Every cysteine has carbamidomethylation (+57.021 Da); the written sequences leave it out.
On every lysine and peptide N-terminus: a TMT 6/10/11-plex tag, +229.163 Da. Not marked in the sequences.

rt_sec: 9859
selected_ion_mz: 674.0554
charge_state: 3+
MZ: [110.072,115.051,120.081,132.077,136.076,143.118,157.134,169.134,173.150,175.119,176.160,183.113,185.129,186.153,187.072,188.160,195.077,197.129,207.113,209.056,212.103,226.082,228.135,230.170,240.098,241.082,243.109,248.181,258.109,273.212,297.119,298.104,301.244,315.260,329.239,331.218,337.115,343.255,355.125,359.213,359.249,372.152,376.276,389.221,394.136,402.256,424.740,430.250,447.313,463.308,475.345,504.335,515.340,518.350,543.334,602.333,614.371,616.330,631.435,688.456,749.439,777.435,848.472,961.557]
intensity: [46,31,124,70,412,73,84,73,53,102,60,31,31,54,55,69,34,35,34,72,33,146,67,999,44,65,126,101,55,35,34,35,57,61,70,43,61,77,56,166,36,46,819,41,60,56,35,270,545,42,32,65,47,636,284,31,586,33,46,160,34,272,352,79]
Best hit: Q[Deamidated]AIAYAINQEGIAAK
Est. probability: 99%
Modified residues: deamidation on Q1; Theoretical neutral mass: 2019.1406 Da; Precursor error: +1.8 ppm; Share of listed intensity explained: 75%; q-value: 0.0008; Order not fixed by the main ion series: N8-E10
Peak annotations:
- 376.276: y1
- 447.313: y2
- 518.350: y3
- 631.435: y4
- 688.456: y5
- 359.213: b1
- 430.250: b2
- 543.334: b3
- 614.371: b4
- 777.435: b5
- 848.472: b6
- 961.557: b7
- 359.249: y1-17
- 331.218: a1
- 402.256: a2
- 515.340: a3
- 749.439: a5
- 157.134: int. AI-28
- 185.129: int. AI
- 187.072: int. EG
- 228.135: int. IN
- 240.098: int. QE-18
- 243.109: int. NQ
- 258.109: int. QE
- 372.152: int. NQE
- 136.076: immonium Y
- 230.170: intact tag

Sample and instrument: Digestion of the proteins employed trypsin. Spectra were acquired by HCD fragmentation; the instrument was Q Exactive HF.